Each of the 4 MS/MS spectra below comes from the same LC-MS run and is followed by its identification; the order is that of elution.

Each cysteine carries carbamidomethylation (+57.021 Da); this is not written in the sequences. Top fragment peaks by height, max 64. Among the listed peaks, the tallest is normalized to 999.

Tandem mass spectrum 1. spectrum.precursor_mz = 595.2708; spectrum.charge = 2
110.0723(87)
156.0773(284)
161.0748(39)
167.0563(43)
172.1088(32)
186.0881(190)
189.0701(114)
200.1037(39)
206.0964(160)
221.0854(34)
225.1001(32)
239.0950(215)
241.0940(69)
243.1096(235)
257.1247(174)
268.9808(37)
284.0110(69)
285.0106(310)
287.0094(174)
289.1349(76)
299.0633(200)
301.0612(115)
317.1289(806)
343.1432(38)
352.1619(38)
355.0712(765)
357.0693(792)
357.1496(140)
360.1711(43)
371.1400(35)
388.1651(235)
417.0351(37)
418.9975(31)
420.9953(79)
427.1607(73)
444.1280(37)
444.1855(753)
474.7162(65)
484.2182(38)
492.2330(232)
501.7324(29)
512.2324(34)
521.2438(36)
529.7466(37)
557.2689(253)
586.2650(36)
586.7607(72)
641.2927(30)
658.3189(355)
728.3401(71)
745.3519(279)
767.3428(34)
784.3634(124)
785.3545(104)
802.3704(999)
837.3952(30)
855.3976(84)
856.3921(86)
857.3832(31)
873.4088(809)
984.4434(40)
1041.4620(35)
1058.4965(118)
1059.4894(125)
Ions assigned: imm(H) 110.07, y1 156.08, a2 161.07, int(QA-CO) 172.11, int(GQ) 186.09, b2 189.07, int(QA) 200.10, y2-H2O 225.10, y2 243.11, int(GQA) 257.12, a3 289.13, b3 317.13, y3 357.15, a4 360.17, b4-NH3 371.14, b4 388.17, y4-NH3 427.16, y4 444.19, y10-H2O 2+ 492.23, y11 2+ 529.75, y5 557.27, precursor-H2O 2+ 586.27, precursor-NH3 2+ 586.76, y6-NH3 641.29, y6 658.32, b8-H2O 728.34, y7 745.35, y8-H2O 784.36, y8 802.37, y9-H2O 855.40, y9-NH3 856.39, y9 873.41, y10-NH3 984.44, y11-NH3 1041.46, y11 1058.50
Peptide call: MGQAGSTISNSH (99%)
Elemental formula: C46H76N16O19S; Matched intensity: 65%; Protein: Gap junction alpha-1 protein (GJA1, P17302); Organism: Homo sapiens; Residues whose order the peaks leave open: none

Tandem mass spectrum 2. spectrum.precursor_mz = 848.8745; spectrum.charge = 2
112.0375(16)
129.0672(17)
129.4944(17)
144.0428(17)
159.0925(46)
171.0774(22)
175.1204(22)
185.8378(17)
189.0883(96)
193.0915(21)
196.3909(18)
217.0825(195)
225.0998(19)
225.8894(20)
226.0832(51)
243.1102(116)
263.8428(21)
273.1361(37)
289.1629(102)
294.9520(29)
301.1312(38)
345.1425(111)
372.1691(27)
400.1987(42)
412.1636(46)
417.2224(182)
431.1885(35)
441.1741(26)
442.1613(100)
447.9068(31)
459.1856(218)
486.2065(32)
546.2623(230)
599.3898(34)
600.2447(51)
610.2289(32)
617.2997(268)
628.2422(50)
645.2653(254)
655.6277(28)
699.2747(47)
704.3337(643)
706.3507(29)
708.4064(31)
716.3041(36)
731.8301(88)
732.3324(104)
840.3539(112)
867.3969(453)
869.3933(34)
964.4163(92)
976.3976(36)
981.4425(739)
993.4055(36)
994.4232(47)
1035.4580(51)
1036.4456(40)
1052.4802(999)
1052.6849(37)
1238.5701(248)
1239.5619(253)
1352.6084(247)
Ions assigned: imm(W) 159.09, y1 175.12, a2 189.09, b2 217.08, int(QN) 243.11, int(NW-CO) 273.14, y2 289.16, int(NW) 301.13, b3 345.14, int(NWA) 372.17, y3-NH3 400.20, y3 417.22, a4 431.19, b4-H2O 441.17, b4-NH3 442.16, b4 459.19, y4 546.26, y5 617.30, b5-NH3 628.24, b5 645.27, b6-NH3 699.27, y6 704.33, b6 716.30, y12-H2O 2+ 731.83, y12-H2O 2+ isotope 732.33, precursor-NH3 2+ 840.35, y7 867.40, y8-NH3 964.42, y8 981.44, b8 993.41, y9-NH3 1035.46, y9 1052.48, y10 1238.57, y11 1352.61
Peptide call: SEQNWANYSAEQNR (99%)
Elemental formula: C70H101N23O27; Matched intensity: 85%; Protein: Gap junction alpha-1 protein (GJA1, P17302); Organism: Homo sapiens; Residues whose order the peaks leave open: S1-E2

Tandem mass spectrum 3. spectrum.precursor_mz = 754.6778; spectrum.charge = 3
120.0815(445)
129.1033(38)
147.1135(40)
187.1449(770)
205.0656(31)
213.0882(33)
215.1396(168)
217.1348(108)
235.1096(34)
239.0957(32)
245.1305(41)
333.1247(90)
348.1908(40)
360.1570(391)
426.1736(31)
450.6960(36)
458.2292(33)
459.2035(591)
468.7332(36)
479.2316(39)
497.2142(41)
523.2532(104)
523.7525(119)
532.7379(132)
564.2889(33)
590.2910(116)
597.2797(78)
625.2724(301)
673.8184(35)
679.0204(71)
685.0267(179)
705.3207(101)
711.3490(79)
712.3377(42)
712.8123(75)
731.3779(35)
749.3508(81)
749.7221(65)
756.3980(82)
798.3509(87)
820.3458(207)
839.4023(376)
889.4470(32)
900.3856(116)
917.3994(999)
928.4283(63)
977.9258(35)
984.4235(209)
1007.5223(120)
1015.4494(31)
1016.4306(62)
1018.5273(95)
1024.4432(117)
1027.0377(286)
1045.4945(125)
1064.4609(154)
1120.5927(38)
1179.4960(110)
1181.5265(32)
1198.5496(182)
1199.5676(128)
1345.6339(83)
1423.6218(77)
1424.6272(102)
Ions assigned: imm(F) 120.08, y1-H2O 129.10, y1 147.11, a2 187.14, int(PD) 213.09, b2 215.14, int(PF-CO) 217.13, int(PF) 245.13, y3 348.19, int(PFD) 360.16, int(SNSH) 426.17, y8-NH3 2+ 450.70, y8 2+ 459.20, b9 2+ 468.73, y9 2+ 532.74, y5 590.29, y6 705.32, b7 711.35, y7 820.35, b8 839.40, y8 917.40, y18-H2O 2+ 1015.45, y18 2+ 1024.44, y9 1064.46, y10 1179.50, b11-NH3 1181.53, b11 1198.55, b12 1345.63, y12 1423.62, y12 isotope 1424.63
Peptide call: TISNSHAQPFDFPDDNQNSK (99%)
Elemental formula: C96H140N28O36; Matched intensity: 65%; Protein: Gap junction alpha-1 protein (GJA1, P17302); Organism: Homo sapiens; Residues whose order the peaks leave open: T1-I2, S3-A7, N16-Q17, N18-S19

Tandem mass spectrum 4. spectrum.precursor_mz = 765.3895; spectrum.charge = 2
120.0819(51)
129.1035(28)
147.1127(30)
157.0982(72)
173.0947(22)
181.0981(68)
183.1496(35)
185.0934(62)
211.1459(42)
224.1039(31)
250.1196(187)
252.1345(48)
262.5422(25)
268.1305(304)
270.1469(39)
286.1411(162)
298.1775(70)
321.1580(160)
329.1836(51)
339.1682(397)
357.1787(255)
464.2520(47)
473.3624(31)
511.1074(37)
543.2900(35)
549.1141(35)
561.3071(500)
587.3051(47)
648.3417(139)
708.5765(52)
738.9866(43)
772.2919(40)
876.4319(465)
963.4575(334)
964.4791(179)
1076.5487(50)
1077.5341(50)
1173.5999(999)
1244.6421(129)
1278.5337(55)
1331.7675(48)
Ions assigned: y1-H2O 129.10, y1 147.11, a2 157.10, int(TA) 173.09, int(PL-CO) 183.15, b2 185.09, int(PL) 211.15, int(PPG) 252.13, b3-H2O 268.13, int(PTA) 270.15, b3 286.14, int(PLS) 298.18, a4 329.18, b4-H2O 339.17, b4 357.18, y4 464.25, y5 561.31, y11 2+ 587.31, y6 648.34, y8 876.43, y9 963.46, y10 1076.55, y11 1173.60, y12 1244.64
Peptide call: SPTAPLSPMSPPGYK (99%)
Elemental formula: C69H108N16O21S; Matched intensity: 79%; Protein: Gap junction alpha-1 protein (GJA1, P17302); Organism: Homo sapiens; Residues whose order the peaks leave open: S1-P2, P8-M9, P12-Y14

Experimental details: The sample is from Homo sapiens. Acquired with HCD fragmentation.